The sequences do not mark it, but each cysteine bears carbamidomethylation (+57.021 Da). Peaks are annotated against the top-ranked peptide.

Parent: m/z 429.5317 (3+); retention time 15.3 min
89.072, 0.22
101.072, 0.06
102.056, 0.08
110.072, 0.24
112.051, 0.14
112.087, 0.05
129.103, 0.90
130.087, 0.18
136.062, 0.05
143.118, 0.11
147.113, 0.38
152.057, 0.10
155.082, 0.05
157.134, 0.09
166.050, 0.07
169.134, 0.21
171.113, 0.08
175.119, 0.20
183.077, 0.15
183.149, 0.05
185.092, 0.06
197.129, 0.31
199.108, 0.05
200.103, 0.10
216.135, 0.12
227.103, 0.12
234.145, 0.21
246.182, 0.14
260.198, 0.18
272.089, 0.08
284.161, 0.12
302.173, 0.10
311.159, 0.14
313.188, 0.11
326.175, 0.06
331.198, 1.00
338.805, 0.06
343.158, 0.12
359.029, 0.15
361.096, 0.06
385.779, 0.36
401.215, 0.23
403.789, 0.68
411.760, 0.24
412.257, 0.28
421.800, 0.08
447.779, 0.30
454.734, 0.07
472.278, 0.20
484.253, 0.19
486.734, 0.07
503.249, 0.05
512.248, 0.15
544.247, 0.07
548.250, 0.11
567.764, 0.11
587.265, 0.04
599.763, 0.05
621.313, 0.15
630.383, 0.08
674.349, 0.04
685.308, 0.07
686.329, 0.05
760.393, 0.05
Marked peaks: 175.119 y1 | 401.215 y3 | 548.250 y4 | 685.308 y5 | 343.158 y5 2+ | 486.734 y8 2+ | 544.247 y9 2+ | 200.103 b2 | 484.253 y4-CH4SO | 621.313 y5-CH4SO | 311.159 y5-CH4SO 2+ | 454.734 y8-CH4SO 2+ | 512.248 y9-CH4SO 2+ | 599.763 y10-NH3 2+ | 183.077 b2-NH3 | 101.072 Q immonium | 102.056 E immonium | 110.072 H immonium | 112.087 R-NH3 immonium
Best match: AQDSSLHM[+15.9949]PER
Confidence: strong
Elemental formula: C51H83N17O20S; Backbone bonds with an ion: 6 of 10; Protein's organism: Homo sapiens; Order not fixed by the main ion series: A1-Q2, S4-L6, P9-E10

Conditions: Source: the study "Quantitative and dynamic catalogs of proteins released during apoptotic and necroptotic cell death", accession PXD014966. Species sampled: Homo sapiens. Digestion was done with trypsin. Fragmentation type: HCD.